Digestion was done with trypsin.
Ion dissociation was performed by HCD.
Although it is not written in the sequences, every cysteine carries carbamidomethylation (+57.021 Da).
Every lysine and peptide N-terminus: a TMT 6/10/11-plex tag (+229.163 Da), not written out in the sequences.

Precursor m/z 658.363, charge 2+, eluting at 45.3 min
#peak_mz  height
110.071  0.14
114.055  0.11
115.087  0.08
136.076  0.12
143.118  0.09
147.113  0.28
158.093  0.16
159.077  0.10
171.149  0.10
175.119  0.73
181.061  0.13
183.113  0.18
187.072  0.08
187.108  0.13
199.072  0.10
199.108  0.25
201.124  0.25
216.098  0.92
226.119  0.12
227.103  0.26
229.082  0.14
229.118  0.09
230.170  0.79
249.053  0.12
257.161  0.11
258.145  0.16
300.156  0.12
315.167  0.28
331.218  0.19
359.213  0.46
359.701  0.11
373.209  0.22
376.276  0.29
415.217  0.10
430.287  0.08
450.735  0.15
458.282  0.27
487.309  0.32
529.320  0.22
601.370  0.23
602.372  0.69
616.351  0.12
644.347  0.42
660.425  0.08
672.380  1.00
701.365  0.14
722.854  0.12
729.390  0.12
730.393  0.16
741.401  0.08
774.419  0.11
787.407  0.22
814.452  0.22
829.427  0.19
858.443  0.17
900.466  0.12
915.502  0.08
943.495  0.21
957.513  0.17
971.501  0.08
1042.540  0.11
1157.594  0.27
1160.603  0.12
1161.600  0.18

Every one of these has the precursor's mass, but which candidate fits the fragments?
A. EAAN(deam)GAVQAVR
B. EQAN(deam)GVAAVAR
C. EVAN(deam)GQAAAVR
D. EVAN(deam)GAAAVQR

Which one? C, EVAN(deam)GQAAAVR. The b and y ions that match come to 5 for A, 6 for B, 14 for C and 10 for D.

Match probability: 0.99
What each peak is:
m/z 158.09: y1-NH3
m/z 175.12: y1
m/z 230.17: intact tag
m/z 257.16: y2-NH3
m/z 331.22: a1
m/z 359.21: b1
m/z 430.29: a2
m/z 458.28: b2
m/z 529.32: b3
m/z 616.35: a4
m/z 644.35: b4
m/z 672.38: y7
m/z 701.37: b5
m/z 787.41: y8
m/z 829.43: b6
m/z 858.44: y9
m/z 900.47: b7
m/z 957.51: y10
m/z 971.50: b8
m/z 1042.54: b9